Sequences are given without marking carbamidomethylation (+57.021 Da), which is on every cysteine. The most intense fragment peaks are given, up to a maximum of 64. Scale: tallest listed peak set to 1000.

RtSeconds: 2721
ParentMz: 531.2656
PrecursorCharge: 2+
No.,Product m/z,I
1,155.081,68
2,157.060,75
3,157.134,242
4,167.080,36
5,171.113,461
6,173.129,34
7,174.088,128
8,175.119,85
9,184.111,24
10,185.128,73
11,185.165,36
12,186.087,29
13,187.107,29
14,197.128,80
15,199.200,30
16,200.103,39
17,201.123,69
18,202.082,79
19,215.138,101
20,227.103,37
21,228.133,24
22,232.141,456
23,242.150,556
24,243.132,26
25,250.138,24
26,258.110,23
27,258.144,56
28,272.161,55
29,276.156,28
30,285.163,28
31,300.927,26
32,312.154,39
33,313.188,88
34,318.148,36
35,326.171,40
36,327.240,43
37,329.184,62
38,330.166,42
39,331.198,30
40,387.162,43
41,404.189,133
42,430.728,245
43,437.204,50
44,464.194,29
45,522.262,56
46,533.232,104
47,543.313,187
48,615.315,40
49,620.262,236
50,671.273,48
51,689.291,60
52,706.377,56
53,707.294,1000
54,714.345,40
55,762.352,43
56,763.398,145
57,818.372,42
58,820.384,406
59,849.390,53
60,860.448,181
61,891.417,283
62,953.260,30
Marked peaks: 175.119 [y1] | 232.141 [y2] | 404.189 [y4] | 533.232 [y5] | 620.262 [y6] | 707.294 [y7] | 820.384 [y8] | 891.417 [y9] | 171.113 [b2] | 242.150 [b3] | 387.162 [y4-NH3] | 689.291 [y7-H2O] | 437.204 [y9-H2O^2] | 522.262 [precursor-H2O^2] | 157.134 [IA-CO internal] | 173.129 [IS-CO internal] | 185.128 [IA internal] | 201.123 [IS internal] | 272.161 [AIS internal]
Match: GIAISSEGN[Deamidated]GR (confident)
Modified residues: deamidation on N9
Molecular formula: C42H72N14O18
Precursor error: +1.6 ppm
Bonds covered: 8 of 10
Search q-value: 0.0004
Protein: Phosphoribosylformylglycinamidine synthase subunit PurL (purL, O67691)
Location: 451-461
Residues the ladder does not order: G1-I2, G8-N9

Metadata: Source organism: Aquifex aeolicus. Experimental condition: strain: VF5; material: cells; medium: SME mineral medium with thiosulfate under H2/CO2; time: late exponential phase; extract: total protein extract (5% SDS), S-Trap digestion. enzyme=trypsin. Data were collected with HCD fragmentation on Q Exactive.